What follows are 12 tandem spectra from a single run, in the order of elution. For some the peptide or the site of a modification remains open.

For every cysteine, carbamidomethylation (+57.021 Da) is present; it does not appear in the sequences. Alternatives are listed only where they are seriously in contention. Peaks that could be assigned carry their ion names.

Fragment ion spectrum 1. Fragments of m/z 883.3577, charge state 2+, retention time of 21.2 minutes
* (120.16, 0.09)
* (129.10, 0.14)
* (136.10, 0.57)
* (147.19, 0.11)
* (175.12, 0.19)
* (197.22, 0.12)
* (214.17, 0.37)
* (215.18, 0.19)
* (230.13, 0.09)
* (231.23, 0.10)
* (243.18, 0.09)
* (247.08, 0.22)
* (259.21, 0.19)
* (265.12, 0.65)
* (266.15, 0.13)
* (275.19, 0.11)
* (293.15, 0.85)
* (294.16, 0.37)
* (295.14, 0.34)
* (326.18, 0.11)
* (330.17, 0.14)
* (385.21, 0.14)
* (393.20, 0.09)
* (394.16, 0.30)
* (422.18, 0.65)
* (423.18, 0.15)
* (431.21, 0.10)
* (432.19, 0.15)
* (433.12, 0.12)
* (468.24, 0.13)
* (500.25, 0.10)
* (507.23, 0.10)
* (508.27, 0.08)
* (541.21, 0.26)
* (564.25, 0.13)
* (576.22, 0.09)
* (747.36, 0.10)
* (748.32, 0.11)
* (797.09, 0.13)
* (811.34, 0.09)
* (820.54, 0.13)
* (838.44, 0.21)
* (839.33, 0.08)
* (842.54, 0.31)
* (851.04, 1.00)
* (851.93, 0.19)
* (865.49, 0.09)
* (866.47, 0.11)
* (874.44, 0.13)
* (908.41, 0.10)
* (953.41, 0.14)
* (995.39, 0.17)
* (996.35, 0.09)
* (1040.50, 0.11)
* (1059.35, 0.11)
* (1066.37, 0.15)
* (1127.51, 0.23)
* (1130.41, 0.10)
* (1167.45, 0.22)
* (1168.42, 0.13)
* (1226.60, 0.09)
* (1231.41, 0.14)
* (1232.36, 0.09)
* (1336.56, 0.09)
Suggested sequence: none found

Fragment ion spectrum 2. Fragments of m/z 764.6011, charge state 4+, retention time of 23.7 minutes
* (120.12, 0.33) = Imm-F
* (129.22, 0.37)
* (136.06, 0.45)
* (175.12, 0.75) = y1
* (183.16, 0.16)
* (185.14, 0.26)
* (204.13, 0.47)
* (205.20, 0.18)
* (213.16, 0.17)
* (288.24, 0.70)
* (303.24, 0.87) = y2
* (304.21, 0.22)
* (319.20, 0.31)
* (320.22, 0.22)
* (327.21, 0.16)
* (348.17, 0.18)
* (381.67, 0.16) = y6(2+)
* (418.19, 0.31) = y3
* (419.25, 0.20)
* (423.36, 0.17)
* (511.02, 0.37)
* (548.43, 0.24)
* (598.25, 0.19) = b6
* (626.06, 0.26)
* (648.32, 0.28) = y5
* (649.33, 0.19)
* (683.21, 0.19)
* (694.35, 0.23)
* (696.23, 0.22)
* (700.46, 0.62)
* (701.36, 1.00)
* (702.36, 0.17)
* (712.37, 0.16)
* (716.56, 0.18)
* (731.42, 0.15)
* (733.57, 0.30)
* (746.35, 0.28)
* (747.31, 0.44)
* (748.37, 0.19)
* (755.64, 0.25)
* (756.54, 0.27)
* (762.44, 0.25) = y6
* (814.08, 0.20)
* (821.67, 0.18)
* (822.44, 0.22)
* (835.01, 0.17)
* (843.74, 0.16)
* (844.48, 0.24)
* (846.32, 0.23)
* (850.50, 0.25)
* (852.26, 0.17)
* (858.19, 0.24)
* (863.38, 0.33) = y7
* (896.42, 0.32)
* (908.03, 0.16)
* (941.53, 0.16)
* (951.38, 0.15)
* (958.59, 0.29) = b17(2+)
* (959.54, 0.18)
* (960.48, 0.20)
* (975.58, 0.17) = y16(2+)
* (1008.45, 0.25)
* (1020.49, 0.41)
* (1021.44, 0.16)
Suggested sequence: TN[Deamidated]GPLNEQLHERHDASDFETNTEDKR via the M+1 peak [likely]; or TNGPLN[Deamidated]EQLHERHDASDFETNTEDKR via the M+1 peak [unlikely]
Organism: Escherichia coli

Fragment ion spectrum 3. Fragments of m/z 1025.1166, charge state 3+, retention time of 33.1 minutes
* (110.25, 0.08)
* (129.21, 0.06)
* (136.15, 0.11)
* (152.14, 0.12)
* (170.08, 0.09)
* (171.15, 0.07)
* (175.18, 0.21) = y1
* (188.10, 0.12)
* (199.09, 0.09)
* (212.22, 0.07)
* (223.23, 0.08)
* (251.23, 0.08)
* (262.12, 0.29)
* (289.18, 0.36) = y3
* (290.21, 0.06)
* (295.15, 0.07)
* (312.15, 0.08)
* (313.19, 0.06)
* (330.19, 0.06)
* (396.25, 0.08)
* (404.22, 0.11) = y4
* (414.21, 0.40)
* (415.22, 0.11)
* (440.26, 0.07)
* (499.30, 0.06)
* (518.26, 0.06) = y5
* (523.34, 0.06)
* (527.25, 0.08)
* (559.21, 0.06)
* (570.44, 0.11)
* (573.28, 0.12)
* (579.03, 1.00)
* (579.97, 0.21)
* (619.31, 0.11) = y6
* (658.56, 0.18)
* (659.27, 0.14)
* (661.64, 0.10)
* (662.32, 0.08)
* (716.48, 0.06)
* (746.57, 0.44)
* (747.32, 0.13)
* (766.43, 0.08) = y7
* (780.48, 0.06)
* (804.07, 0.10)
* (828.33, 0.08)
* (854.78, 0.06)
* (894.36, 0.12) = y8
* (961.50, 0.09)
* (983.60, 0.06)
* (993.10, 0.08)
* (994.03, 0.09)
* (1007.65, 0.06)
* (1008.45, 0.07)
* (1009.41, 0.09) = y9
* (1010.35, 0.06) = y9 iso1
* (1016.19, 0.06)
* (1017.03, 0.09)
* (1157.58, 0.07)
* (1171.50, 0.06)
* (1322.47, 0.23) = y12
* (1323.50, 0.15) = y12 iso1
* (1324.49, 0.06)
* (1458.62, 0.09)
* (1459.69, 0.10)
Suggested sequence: ATTDSGM[Oxidation]TTNNPTLQTTPTDDQFTNN[Deamidated]GGR [probable]
Chemical formula: C122H193N37O54S; Precursor error: +2.1 ppm; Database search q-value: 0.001; Organism: Escherichia coli

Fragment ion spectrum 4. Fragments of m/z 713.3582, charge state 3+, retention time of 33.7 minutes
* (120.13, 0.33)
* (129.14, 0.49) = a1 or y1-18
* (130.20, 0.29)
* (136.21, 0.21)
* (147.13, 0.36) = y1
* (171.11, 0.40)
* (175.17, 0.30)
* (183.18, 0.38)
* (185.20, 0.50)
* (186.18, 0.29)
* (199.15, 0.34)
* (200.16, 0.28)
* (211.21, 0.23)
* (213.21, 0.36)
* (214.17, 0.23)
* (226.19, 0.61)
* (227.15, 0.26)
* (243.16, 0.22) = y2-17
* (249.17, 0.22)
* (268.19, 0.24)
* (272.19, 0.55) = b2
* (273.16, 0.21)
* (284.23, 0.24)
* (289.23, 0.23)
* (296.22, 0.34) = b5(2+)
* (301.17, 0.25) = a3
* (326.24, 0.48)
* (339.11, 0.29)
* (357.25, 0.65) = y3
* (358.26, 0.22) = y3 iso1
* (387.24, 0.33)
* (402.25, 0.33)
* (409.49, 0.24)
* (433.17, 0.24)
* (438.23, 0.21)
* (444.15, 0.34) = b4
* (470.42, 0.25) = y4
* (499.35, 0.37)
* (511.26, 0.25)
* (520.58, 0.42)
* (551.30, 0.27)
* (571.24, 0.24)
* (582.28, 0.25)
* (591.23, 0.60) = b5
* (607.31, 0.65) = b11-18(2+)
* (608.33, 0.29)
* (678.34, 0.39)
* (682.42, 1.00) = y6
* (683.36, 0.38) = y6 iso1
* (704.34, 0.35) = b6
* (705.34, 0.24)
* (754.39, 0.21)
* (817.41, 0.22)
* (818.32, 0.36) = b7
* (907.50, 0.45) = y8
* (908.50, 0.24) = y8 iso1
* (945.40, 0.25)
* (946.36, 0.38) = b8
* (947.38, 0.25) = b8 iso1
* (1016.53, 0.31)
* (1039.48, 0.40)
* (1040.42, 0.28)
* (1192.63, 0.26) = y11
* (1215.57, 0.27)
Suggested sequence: RN[Deamidated]GDM[Oxidation]LNQPSTPQPDIPLK [confident]
Chemical formula: C90H148N26O32S; Precursor error: +2.5 ppm; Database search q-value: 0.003; Organism: Escherichia coli

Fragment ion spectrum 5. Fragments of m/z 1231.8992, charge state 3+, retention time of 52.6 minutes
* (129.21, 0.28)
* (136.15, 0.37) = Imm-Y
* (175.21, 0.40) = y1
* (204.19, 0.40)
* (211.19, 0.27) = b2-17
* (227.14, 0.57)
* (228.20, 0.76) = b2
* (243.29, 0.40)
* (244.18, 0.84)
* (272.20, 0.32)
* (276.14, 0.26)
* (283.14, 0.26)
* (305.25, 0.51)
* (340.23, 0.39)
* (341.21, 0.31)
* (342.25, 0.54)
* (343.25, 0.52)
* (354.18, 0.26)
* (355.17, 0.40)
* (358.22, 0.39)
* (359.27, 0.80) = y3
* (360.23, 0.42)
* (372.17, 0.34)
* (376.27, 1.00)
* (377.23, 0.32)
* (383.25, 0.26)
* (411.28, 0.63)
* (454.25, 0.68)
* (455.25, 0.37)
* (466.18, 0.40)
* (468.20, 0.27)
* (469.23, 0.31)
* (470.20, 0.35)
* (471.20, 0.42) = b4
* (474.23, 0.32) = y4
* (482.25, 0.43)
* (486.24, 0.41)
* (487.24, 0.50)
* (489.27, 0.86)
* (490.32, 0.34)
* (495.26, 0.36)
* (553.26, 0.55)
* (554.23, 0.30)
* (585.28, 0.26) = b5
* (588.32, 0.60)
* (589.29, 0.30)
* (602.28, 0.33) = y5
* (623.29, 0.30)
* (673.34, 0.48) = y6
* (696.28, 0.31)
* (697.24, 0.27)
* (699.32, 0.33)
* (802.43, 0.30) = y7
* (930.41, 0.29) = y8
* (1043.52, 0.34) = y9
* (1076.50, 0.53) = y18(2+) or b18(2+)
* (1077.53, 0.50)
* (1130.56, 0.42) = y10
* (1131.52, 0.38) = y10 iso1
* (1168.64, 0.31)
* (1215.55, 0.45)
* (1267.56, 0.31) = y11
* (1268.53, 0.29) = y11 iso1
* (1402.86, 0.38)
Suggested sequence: VQDQNQ[Deamidated]IPELNVYQCGTYQM[Oxidation]HSLQEAQDIAR [possible]; or VQDQN[Deamidated]QIPELNVYQCGTYQM[Oxidation]HSLQEAQDIAR [unlikely]; or VQDQNQIPELN[Deamidated]VYQCGTYQM[Oxidation]HSLQEAQDIAR [unlikely]; or VQDQNQIPELNVYQCGTYQM[Oxidation]HSLQEAQDIAR via the M+1 peak [unlikely]
Organism: Escherichia coli

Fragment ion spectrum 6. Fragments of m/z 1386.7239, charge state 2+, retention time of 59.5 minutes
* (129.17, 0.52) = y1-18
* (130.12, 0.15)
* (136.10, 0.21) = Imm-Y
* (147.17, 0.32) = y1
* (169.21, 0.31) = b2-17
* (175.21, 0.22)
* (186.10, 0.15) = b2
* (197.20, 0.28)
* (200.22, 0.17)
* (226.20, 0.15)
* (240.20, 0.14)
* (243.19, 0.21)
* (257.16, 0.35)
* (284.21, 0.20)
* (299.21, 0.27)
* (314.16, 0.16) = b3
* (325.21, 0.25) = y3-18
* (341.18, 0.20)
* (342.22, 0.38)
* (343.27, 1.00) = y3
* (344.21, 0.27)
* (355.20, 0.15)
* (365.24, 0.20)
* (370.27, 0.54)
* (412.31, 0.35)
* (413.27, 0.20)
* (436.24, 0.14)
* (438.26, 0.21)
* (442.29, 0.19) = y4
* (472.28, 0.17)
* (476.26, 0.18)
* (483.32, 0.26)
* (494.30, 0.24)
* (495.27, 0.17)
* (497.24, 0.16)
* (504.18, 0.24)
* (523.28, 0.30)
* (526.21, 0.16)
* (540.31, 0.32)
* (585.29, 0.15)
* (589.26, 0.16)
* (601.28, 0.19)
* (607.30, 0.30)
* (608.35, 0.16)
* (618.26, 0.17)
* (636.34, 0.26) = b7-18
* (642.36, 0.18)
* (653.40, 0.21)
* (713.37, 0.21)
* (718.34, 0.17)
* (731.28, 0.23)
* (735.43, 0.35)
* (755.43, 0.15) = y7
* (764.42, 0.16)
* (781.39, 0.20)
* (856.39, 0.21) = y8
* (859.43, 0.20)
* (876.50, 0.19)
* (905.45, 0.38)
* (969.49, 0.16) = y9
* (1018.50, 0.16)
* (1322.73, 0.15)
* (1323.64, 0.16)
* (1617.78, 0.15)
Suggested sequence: GQKPGEGYNIQQM[Oxidation]LEILTAQNVPVK via the M+1 peak [possible]; or GQKPGEGYN[Deamidated]IQQM[Oxidation]LEILTAQNVPVK [unlikely]; or AITGEEMTQEKLDLAAERIFTLHR [unlikely]

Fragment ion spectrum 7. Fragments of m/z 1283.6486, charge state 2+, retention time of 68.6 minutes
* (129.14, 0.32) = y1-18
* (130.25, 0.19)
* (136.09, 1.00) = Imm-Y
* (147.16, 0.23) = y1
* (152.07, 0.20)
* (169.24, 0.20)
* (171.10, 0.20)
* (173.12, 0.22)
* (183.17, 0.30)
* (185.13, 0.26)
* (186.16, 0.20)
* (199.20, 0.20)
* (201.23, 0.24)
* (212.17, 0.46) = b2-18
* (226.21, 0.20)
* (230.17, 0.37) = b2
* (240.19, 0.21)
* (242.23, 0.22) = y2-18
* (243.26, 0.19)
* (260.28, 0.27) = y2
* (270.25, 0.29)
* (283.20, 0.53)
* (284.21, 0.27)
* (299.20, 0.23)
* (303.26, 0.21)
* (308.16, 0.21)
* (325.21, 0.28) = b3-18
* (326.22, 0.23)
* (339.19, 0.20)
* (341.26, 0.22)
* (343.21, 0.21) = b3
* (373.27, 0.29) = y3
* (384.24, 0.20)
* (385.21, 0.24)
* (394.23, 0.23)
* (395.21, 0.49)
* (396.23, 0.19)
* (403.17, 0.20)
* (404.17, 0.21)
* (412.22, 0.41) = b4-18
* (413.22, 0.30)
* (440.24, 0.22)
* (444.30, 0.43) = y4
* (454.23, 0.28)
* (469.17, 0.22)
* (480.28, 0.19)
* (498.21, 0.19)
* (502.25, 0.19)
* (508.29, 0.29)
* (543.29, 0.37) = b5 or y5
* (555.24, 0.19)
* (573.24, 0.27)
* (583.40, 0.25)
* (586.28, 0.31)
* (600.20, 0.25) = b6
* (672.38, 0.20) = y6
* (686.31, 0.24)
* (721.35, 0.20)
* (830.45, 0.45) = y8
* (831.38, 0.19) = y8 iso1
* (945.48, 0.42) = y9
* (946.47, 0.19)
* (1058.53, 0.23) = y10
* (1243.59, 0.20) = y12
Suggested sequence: QTISLGGCEIYTGQLN[Deamidated]GTEVALLK [confident]
Chemical formula: C111H184N28O39S; Precursor error: -6.6 ppm; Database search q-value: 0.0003; Organism: Escherichia coli

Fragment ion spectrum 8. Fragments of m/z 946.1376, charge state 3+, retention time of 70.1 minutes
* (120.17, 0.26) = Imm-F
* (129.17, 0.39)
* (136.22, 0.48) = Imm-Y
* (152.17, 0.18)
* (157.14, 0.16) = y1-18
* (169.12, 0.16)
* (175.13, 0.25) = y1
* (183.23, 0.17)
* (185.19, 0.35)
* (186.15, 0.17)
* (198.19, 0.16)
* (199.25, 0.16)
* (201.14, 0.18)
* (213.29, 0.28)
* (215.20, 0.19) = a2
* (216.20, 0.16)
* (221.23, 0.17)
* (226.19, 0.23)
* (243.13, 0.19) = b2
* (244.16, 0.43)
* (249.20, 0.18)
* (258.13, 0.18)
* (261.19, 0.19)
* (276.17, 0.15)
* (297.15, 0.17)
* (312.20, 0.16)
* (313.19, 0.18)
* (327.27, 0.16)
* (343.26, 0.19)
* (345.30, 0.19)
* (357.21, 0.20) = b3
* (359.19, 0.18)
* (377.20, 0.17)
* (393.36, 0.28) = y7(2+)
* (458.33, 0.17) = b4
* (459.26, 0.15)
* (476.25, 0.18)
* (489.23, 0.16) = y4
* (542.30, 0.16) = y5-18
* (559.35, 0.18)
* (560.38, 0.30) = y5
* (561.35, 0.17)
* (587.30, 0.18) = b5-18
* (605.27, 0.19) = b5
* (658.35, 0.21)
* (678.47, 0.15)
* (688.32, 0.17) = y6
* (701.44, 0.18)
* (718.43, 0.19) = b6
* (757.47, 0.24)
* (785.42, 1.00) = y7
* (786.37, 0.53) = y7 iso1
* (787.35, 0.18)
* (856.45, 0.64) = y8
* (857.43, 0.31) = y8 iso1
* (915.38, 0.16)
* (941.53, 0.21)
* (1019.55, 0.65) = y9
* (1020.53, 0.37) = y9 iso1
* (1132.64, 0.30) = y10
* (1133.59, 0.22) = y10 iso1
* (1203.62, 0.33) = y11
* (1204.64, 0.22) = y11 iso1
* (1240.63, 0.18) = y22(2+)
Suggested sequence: IENTFLSEDQVDQ[Deamidated]LALYAPQATVNR [possible]; or IENTFLSEDQ[Deamidated]VDQLALYAPQATVNR [unlikely]; or IENTFLSEDQVDQLALYAPQATVNR via the M+1 peak [unlikely]
Organism: Escherichia coli

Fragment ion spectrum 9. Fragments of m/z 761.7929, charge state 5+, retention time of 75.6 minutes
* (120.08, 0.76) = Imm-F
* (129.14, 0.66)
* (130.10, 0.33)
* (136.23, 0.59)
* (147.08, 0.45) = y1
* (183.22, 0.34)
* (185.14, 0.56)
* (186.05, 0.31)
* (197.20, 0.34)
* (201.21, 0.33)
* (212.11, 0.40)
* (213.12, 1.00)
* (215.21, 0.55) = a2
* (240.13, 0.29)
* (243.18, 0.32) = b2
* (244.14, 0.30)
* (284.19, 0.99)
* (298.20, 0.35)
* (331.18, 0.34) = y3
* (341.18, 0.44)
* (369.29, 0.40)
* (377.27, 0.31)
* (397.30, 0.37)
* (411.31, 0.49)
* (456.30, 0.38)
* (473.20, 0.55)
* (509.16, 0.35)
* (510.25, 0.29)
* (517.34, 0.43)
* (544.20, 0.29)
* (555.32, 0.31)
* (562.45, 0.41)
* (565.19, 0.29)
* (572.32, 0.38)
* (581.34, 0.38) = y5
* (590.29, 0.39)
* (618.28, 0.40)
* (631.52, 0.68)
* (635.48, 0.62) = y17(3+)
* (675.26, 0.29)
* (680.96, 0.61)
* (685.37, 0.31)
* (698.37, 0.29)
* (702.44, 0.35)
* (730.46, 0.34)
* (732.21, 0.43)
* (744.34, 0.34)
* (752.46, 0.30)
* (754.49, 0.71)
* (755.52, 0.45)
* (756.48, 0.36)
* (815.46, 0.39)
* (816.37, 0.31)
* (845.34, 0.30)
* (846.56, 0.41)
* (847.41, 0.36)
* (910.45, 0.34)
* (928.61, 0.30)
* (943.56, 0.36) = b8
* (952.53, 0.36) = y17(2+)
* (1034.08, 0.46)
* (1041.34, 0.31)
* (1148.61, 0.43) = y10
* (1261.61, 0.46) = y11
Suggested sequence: ELEKLENSLGGIKDM[Oxidation]GGLPDALFVIDADHEHIAIK via the M+1 peak [unlikely]; or ELEKLEN[Deamidated]SLGGIKDM[Oxidation]GGLPDALFVIDADHEHIAIK [unlikely]
A deamidated peptide is hard to tell from a heavier isotope of the unmodified one.

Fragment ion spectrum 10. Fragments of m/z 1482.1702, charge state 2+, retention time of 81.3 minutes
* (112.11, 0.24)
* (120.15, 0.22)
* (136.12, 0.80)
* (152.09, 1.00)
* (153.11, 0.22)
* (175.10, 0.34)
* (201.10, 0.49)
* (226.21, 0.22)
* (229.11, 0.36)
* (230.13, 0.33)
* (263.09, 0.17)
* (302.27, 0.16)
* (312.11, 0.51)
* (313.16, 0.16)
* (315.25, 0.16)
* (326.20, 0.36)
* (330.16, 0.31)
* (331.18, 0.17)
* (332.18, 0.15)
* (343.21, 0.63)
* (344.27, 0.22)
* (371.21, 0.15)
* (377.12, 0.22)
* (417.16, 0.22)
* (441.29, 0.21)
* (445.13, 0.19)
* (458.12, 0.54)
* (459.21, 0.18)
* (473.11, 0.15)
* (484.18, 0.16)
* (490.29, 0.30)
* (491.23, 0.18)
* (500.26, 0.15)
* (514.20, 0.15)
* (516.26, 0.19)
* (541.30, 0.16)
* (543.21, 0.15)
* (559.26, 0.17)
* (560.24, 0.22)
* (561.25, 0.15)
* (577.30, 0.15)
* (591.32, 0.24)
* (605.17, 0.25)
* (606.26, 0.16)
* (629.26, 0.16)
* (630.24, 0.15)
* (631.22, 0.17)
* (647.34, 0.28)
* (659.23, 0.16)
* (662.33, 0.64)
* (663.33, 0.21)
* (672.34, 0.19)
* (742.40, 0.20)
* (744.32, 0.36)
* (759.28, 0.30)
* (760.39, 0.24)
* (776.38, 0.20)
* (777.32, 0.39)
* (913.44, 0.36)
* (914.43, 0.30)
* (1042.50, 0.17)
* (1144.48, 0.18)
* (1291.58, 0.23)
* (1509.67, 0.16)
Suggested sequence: no confident match

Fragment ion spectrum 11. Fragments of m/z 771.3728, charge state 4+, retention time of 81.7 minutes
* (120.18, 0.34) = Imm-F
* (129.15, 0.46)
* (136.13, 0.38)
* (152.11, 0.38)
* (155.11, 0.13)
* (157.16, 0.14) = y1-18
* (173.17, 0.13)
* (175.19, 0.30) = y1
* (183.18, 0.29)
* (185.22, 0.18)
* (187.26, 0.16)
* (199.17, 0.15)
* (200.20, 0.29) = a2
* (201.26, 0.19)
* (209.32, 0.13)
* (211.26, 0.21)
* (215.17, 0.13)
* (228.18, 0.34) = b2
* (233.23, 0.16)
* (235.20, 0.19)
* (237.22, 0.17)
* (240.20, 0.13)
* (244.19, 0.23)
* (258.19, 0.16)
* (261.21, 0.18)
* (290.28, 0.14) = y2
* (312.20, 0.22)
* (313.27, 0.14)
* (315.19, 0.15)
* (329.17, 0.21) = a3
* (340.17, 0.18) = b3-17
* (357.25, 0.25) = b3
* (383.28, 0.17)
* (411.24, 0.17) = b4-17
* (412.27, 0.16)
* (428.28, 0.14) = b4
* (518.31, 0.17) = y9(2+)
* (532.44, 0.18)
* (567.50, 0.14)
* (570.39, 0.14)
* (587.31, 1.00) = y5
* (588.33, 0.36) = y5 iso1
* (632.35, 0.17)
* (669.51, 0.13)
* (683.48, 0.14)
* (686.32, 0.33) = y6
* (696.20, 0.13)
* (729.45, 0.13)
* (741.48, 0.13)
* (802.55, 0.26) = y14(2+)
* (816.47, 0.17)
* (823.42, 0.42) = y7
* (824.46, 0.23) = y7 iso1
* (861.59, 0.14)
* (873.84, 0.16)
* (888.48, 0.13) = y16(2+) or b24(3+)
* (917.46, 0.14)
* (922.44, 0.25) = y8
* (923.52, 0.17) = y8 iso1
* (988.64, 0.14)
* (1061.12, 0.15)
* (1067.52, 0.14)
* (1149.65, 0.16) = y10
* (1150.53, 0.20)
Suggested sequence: LNEAEQVLDM[Oxidation]FGDHFGLNIVHVPAEDR via the M+1 peak [likely]; or LNEAEQVLDM[Oxidation]FGDHFGLN[Deamidated]IVHVPAEDR [unlikely]; or LNEAEQ[Deamidated]VLDM[Oxidation]FGDHFGLNIVHVPAEDR [unlikely]
Organism: Escherichia coli

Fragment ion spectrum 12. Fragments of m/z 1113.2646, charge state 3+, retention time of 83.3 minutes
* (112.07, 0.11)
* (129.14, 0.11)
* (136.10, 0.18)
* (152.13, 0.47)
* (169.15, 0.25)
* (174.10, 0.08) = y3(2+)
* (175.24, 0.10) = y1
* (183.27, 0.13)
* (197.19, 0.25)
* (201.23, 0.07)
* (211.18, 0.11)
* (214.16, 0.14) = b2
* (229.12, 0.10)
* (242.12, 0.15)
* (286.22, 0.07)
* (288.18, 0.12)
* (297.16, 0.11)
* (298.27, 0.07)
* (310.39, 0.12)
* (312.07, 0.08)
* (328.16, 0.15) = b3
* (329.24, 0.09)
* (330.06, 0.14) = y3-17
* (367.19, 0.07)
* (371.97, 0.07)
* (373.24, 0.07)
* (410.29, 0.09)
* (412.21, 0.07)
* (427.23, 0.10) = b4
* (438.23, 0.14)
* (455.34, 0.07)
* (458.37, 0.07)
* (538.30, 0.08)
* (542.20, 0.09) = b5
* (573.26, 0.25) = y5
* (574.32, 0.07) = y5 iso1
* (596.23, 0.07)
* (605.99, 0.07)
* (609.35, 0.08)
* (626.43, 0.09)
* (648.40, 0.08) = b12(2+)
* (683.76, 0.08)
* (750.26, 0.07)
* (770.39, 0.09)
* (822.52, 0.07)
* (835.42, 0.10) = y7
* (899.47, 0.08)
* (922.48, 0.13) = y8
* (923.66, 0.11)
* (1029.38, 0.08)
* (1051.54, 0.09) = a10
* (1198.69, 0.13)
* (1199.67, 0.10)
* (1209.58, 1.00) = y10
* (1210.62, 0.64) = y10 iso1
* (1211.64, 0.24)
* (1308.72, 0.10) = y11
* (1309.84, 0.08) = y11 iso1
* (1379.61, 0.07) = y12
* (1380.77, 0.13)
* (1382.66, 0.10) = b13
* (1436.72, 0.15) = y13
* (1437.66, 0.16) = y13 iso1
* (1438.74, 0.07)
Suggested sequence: VNNVDPAKLQESSPLPVLGAVPW[Trp->Kynurenin]SFDLIATR [probable]
Chemical formula: C151H241N39O46; Precursor error: +0.1 ppm; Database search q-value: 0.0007; Organism: Escherichia coli

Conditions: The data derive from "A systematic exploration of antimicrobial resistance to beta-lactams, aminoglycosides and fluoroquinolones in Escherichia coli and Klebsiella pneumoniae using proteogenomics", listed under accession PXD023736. The origin of the sample is Escherichia coli. Clinical Escherichia coli and Klebsiella pneumoniae isolates were profiled by whole genome sequencing, broth microdilution susceptibility testing and shotgun proteomics to see which antimicrobial resistance proteins can be detected by LC-MS/MS and explain resistance to beta-lactams, aminoglycosides and fluoroquinolones. Protein abundances, including porins, were compared between resistant and susceptible isolates. The sample: material: cell pellet; medium: Mueller-Hinton II broth; time: overnight culture. Proteolytic enzyme: trypsin. Recorded with HCD fragmentation (instrument: Orbitrap Fusion Lumos). Fragment masses are of low resolution, good to about 0.5 m/z.